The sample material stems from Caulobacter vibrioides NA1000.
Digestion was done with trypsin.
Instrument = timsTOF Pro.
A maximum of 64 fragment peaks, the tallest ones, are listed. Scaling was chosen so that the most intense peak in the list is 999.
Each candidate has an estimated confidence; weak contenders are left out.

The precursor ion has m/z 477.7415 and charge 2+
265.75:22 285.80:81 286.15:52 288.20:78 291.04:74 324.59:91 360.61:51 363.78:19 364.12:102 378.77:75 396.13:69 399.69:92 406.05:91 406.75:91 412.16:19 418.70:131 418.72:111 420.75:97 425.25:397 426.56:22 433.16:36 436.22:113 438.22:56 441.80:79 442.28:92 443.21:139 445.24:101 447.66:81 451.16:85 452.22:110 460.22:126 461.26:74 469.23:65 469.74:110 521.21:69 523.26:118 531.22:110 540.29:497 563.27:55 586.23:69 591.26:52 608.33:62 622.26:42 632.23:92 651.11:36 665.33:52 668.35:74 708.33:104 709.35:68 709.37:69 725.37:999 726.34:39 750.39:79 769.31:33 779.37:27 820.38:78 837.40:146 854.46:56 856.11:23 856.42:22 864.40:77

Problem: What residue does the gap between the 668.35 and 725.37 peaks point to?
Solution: The gap equals 57.02 and corresponds to glycine (G), which has a residue mass of 57.02.

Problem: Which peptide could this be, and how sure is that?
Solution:
#1 TQGQDHLR	98%

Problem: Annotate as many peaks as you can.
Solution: 725.37 is y6+; 540.29 is y4+; 418.70 is y7-NH3++; 523.26 is y4-NH3+; 708.33 is y6-NH3+; 288.20 is y2+; 668.35 is y5+; 469.23 is precursor-NH3++